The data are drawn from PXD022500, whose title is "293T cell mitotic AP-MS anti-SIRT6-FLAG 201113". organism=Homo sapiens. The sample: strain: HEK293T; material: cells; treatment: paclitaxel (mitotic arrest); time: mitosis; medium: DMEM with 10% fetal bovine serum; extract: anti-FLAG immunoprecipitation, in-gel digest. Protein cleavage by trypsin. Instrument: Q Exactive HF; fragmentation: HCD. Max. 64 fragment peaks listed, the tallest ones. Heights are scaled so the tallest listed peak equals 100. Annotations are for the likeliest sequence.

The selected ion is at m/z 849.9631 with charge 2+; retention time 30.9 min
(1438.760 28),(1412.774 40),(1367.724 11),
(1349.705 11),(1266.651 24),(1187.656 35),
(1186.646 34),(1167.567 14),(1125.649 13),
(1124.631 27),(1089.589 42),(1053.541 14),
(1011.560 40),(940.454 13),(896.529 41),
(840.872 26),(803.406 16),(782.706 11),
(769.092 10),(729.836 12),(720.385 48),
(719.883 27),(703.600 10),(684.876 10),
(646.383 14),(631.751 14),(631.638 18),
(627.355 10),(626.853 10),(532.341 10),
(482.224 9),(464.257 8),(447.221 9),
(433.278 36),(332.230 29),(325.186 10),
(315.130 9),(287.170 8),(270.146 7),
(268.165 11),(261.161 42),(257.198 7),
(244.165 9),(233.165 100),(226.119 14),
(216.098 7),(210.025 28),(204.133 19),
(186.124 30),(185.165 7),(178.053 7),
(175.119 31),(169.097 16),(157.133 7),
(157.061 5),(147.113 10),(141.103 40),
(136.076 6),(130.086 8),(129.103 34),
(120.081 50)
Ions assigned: 233.17 [a2], 120.08 [immonium F], 261.16 [b2], 896.53 [y7], 1011.56 [y8], 433.28 [y3], 129.10 [y1-18], 332.23 [y2], 1438.76 [y12], 1124.63 [y9], 719.88 [y12^2+], 1266.65 [b11], 803.41 [b7], 1053.54 [b9], 646.38 [y5], 1167.57 [b10], 940.45 [b8], 1367.72 [y11], 1349.71 [b12-18], 627.36 [y10^2+ 13C], 532.34 [y4], 147.11 [y1], 626.85 [y10^2+], 315.13 [int. ADQ], 447.22 [b4], 130.09 [y1-17], 287.17 [int. TK[Carbamidomethyl]]
Likeliest peptide: FIADQLDHLNVTK[Carbamidomethyl]K (70%)
Measured neutral mass: 1697.912 Da